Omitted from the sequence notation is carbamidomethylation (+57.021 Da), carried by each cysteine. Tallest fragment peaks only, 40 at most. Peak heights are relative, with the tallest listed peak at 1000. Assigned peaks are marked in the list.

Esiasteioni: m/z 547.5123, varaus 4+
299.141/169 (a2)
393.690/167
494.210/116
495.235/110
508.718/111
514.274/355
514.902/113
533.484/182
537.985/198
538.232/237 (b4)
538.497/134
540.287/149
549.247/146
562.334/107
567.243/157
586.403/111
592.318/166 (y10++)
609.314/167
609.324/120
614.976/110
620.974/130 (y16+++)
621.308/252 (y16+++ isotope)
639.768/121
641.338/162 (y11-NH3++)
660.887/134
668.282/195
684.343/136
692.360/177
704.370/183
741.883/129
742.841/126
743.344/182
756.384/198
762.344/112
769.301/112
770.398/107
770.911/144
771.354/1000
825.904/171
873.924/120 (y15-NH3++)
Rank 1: YYPNTSYDKFINSFDGKK
Confidence: 60%
Measured neutral mass: 2186.020 Da

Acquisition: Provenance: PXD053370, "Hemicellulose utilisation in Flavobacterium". The sample was sourced from Flavobacterium sp. F52. Proteolytic enzyme: trypsin. MS used: Orbitrap Fusion.